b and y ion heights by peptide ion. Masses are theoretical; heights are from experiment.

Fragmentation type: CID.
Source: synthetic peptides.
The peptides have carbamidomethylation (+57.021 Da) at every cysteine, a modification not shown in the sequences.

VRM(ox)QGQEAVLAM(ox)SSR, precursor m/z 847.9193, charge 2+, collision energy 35
256.177 20 b_2
262.151 16 y_2
349.183 27 y_3
390.208 14 y_7^2
403.212 25 b_3
425.726 18 y_8^2
490.247 16 y_9^2
496.218 41 y_4
508.253 24 b_9^2
531.271 73 b_4
554.277 58 y_10^2
564.795 15 b_10^2
567.255 52 y_5
588.292 30 b_5
600.314 44 b_11^2
680.340 96 y_6
716.351 82 b_6
717.347 66 b_13^2
720.334 88 y_13^2
760.863 50 b_14^2
779.408 76 y_7
850.445 32 y_8
916.431 42 b_8
979.488 65 y_9
1015.499 100 b_9
1107.546 19 y_10
1128.583 95 b_10
1164.568 59 y_11
1199.620 50 b_11
1292.626 35 y_12
1346.656 42 b_12
1433.688 14 b_13
1439.662 45 y_13
1520.720 28 b_14

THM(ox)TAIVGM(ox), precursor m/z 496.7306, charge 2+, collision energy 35
166.053 35 y_1
223.075 62 y_2
239.114 2 b_2
244.102 1 b_4^2
322.143 84 y_3
336.163 4 b_6^2
386.149 2 b_3
414.208 12 b_8^2
435.227 16 y_4
446.207 6 y_8^2
487.197 73 b_4
506.264 3 y_5
558.234 16 b_5
607.312 4 y_6
671.318 100 b_6
754.347 2 y_7
770.387 90 b_7
827.408 34 b_8
891.406 1 y_8

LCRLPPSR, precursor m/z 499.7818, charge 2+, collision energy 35
175.119 22 y_1
262.151 3 y_2
272.157 13 b_4^2
274.122 8 b_2
285.174 2 y_5^2
320.684 4 b_5^2
359.204 11 y_3
363.224 17 y_6^2
369.210 57 b_6^2
412.726 4 b_7^2
430.223 35 b_3
443.240 13 y_7^2
456.257 100 y_4
543.307 33 b_4
569.341 43 y_5
640.360 7 b_5
725.442 4 y_6
737.413 6 b_6
824.445 27 b_7
885.472 1 y_7

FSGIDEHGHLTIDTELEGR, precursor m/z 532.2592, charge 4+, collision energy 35
175.119 1 y_1
181.095 1 y_3^2
232.140 16 y_2
235.108 6 b_2
237.637 11 y_4^2
292.129 1 b_3
302.158 1 y_5^2
352.682 7 y_6^2
361.183 52 y_3
365.174 1 b_10^3
398.856 7 b_11^3
405.213 1 b_4
410.196 3 y_7^2
422.185 1 b_8^2
428.558 1 y_11^3
436.551 1 b_12^3
447.565 1 y_12^3
466.738 2 y_8^2
474.267 70 y_4
490.715 1 b_9^2
493.251 3 y_13^3
508.576 22 b_14^3
517.262 16 y_9^2
520.240 6 b_5
547.257 6 b_10^2
573.804 1 y_10^2
574.608 4 y_15^3
589.285 21 b_16^3
597.781 7 b_11^2
603.310 11 y_5
631.310 14 y_17^3
632.299 21 b_17^3
642.333 2 y_11^2
649.283 1 b_6
704.357 5 y_6
711.836 28 b_13^2
739.373 1 y_13^2
762.360 24 b_14^2
786.342 1 b_7
819.384 9 y_7
826.881 100 b_15^2
843.363 1 b_8
861.408 1 y_15^2
932.468 1 y_8
947.945 1 b_17^2
976.455 1 b_18^2
980.422 1 b_9
1093.506 1 b_10
1146.600 1 y_10
1307.638 1 b_12